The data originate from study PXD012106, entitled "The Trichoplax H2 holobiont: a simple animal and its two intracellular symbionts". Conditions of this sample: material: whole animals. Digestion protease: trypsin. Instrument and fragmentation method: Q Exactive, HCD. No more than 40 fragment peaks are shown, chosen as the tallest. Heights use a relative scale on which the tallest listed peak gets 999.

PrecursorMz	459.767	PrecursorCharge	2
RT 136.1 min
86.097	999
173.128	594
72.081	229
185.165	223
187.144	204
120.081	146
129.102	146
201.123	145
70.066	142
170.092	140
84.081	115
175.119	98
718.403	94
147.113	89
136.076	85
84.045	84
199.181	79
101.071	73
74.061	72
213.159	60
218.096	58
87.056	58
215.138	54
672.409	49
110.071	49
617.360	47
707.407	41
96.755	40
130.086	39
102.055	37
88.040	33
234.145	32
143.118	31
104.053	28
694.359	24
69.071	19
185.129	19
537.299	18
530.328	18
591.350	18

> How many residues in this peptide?
Number of residues: 8.

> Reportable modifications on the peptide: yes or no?
No, none.

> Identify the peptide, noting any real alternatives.
SLTSELIR
Estimated probability: 98%
Also possible: n/a

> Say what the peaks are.
imm L/I at 86.10, a2 at 173.13, int(LT-CO) at 187.14, b2 at 201.12, y1 at 175.12, y6 at 718.40, imm E-H2O at 84.05, imm T at 74.06, int(LT) at 215.14, y5 at 617.36, imm E at 102.06, y4 at 530.33

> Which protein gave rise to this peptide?
Rho guanine nucleotide exchange factor 11 (TRIADDRAFT_62108, B3SCV3, Trichoplax adhaerens), residues 1227 to 1234.

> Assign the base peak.
mz=86.097; ion=imm L/I; description=the immonium ion of leucine or isoleucine